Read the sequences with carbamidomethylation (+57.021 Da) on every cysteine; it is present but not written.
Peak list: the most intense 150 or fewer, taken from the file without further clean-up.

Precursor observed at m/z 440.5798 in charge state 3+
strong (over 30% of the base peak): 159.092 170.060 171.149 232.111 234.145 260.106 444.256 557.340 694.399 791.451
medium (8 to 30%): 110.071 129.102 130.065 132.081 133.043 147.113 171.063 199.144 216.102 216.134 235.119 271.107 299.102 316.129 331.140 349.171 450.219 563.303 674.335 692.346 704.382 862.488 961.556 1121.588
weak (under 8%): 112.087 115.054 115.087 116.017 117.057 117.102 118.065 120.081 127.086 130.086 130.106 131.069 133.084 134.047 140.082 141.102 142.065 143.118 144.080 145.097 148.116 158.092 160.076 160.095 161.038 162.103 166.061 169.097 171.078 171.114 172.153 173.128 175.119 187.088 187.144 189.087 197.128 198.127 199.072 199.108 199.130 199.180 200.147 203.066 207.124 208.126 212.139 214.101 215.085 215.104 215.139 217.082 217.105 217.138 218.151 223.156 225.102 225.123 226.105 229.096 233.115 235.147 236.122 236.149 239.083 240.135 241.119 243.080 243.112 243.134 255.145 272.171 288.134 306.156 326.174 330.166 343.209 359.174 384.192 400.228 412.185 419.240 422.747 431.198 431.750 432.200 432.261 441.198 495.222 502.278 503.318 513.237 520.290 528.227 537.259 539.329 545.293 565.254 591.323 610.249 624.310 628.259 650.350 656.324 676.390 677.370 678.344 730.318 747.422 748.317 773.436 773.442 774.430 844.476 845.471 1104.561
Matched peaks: {"110.071": "imm(H)", "112.087": "imm(R-NH3)", "133.043": "imm(C(cam))", "134.047": "imm(C(cam)) isotope", "158.092": "y1-NH3", "171.149": "a2", "172.153": "a2 isotope", "175.119": "y1", "199.144": "b2", "200.147": "b2 isotope", "255.145": "y2-NH3", "272.171": "y2", "306.156": "internal-APH", "331.140": "internal-CVA", "343.209": "y3", "359.174": "b3", "419.240": "internal-APHL", "422.747": "y8-H2O^2+", "431.750": "y8^2+", "444.256": "y4", "520.290": "internal-PHLTA", "539.329": "y5-H2O", "557.340": "y5", "676.390": "y6-H2O", "677.370": "y6-NH3", "694.399": "y6", "773.442": "y7-H2O", "774.430": "y7-NH3", "791.451": "y7", "844.476": "y8-H2O", "862.488": "y8", "961.556": "y9", "1104.561": "y10-NH3", "1121.588": "y10"}
First choice: VVCVAPHLTAPR (99%)
Modified residues: only the fixed ones | Chemical formula: C58H98N18O15S | Calculated monoisotopic mass: 1318.7180 Da | Precursor error: -0.3 ppm | Matched intensity: 38% | Bonds covered: 10 of 11 | Measured neutral mass: 1318.718 Da

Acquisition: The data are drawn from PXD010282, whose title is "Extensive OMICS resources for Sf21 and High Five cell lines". The study covers Spodoptera frugiperda and Trichoplusia ni. Experimental condition: strain: Sf21; material: cells; extract: tryptic peptides, high pH reversed-phase prefractionated; method: MaxQuant Andromeda peak list, HCD FTMS. Cleavage enzyme: trypsin. Fragment m/z values are singly charged equivalents where a charge could be assigned, and as recorded otherwise.